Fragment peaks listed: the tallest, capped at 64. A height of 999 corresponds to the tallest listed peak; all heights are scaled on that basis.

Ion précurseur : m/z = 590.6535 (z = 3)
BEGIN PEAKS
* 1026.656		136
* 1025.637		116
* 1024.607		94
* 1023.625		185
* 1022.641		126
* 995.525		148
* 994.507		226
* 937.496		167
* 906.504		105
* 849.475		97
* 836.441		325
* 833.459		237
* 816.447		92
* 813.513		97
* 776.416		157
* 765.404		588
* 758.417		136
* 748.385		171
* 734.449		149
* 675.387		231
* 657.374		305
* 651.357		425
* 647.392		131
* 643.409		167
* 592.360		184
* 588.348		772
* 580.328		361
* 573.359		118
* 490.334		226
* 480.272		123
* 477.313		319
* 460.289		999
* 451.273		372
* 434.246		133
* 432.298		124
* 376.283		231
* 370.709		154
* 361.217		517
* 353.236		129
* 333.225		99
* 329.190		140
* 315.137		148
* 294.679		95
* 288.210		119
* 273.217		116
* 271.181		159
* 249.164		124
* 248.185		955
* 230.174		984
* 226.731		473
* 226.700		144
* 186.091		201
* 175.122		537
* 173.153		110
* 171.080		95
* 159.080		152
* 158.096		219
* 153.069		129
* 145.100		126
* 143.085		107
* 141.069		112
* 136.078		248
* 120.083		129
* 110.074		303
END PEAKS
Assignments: immonium Y 136.078 | int TG-18 141.069 | y1-17 158.096 | int TG 159.080 | y1 175.122 | int AN 186.091 | cleaved tag 230.174 | y2-17 271.181 | y2 288.210 | int NAE 315.137 | a1 333.225 | b1 361.217 | a2 432.298 | y3-17 434.246 | y3 451.273 | b2 460.289 | y4 580.328 | b3 588.348 | a4 647.392 | y5 651.357 | b4-18 657.374 | b4 675.387 | y6-17 748.385 | b5-18 758.417 | y6 765.404 | b5 776.416 | b6 833.459 | y7 836.441 | y8 937.496 | y9 994.507 | y9 13C 995.525
First choice: [TMT6plex]-MVQSTGTANAEYLR - 99%
Mods: a TMT 6/10/11-plex tag on the N-terminus
Monoisotopic mass: 1768.8981 Da
Cleavages seen: 13 of 13
Observed mass: 1768.939 Da
Order taken from the database: none

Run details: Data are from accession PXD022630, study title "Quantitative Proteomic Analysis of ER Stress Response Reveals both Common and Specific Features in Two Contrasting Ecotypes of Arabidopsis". The sample was obtained from Arabidopsis thaliana. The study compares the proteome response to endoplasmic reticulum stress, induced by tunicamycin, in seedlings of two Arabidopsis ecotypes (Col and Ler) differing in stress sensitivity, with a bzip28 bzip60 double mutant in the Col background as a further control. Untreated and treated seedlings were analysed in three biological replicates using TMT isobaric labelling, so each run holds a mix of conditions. Sample details: material: whole seedlings. The peptides result from digestion with trypsin. Tandem mass spectra were obtained on Q Exactive by means of HCD fragmentation.